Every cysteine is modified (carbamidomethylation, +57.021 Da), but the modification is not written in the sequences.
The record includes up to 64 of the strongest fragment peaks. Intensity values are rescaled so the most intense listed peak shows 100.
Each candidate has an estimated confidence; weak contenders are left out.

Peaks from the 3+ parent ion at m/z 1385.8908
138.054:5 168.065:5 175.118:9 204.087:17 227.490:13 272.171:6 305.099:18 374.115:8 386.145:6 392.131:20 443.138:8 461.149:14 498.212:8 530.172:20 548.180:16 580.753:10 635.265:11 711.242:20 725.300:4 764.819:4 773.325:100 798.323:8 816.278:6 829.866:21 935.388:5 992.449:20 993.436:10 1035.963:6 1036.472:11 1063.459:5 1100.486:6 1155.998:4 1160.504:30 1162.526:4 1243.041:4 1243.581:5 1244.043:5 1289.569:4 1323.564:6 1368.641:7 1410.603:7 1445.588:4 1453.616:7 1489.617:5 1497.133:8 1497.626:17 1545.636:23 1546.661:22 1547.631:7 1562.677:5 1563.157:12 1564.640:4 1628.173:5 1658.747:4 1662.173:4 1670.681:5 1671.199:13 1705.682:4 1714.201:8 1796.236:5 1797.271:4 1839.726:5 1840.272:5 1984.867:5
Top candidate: (+42.01)-MMSSSYSSEMSSSSCGTQQSPEVLPCQPQHYHCYR
Confidence: near certain, 99%
Modified residues: acetylation on the N-terminus
Error: -3.0 ppm
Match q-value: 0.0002
Organism: Bos taurus
Order not shown by the fragments: M1-M2, S4-Y6, S8-E9, S12-C15, G16-Q19, P21-V23, P25-Q27, C33-Y34
Peak labels: y1 at 175.118 | b2 at 305.099 | b3-H2O at 374.115 | int. PCQ at 386.145 | b3 at 392.131 | b4-H2O at 461.149 | y3 at 498.212 | b5-H2O at 548.180 | y8++ at 580.753 | y4 at 635.265 | b6-H2O at 711.242 | y11-NH3++ at 764.819 | y11++ at 773.325 | y5 at 798.323 | b7 at 816.278 | y12++ at 829.866 | y6 at 935.388 | y15++ at 992.449 | y16++ at 1035.963 | y16++ isotope at 1036.472 | y7 at 1063.459 | y8 at 1160.504 | y20++ at 1243.041 | y24++ at 1453.616 | y25++ at 1497.133 | y25++ isotope at 1497.626 | y11 at 1545.636 | y26++ at 1562.677 | y12 at 1658.747 | y28-NH3++ at 1662.173 | y28++ at 1670.681 | y29-NH3++ at 1705.682 | y29++ at 1714.201

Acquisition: Species: Bos taurus. Digestion protease: trypsin. Tandem mass spectra were obtained on Q Exactive HF by means of HCD fragmentation.